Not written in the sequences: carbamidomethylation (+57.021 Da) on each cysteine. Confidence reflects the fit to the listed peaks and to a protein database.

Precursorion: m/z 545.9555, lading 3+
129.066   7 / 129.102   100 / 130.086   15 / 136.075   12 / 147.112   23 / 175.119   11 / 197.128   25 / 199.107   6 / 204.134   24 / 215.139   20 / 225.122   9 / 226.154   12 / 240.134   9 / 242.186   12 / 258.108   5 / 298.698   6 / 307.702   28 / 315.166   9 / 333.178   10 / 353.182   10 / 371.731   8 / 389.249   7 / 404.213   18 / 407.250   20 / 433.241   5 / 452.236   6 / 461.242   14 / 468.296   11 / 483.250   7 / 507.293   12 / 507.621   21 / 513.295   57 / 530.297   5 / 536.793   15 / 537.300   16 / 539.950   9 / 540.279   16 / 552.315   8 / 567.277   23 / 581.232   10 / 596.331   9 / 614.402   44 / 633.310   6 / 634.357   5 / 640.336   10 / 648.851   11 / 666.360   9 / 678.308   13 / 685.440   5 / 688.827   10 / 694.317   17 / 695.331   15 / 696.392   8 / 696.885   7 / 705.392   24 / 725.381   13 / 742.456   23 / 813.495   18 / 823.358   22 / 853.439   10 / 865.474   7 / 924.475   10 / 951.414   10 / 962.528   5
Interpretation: KLS[Phospho]GDLEAGAPKNKK, probability 0.99
Chemical formula: C67H119N20O25P
Precursor mass error: +3.3 ppm
Bonds covered: 9 of 14
Protein's organism: Mus musculus
Measured neutral mass: 1634.845 Da
Peak assignments:
129.10  y1-18
513.30  precursor-98(3+)
614.40  y5
307.70  y5(2+)
705.39  y14-98(2+)
742.46  y7
147.11  y1
823.36  b7
407.25  y8(2+)
813.50  y8
694.32  b6
540.28  precursor-17(3+)
130.09  y1-17
695.33  b6 13C
725.38  b7-98
242.19  b2
226.15  internal-PK
468.30  internal-PKNK
648.85  y13-98(2+)
924.48  b10-98
581.23  b5
951.41  b9
853.44  b9-98
688.83  y13-18(2+)
539.95  precursor-18(3+)
371.73  y7(2+)
483.25  b5-98
389.25  y3
129.07  internal-AG
685.44  y6
258.11  internal-EAG

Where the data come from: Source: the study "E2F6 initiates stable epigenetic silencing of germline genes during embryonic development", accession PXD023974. Material from Mus musculus was analysed. Recorded for this sample: strain: E14TG2a embryonic stem cells; material: nuclear extract; genotype: 3xHA-E2F6 expressing; treatment: anti-HA immunoprecipitation. Mass spectrometer: Q Exactive Plus.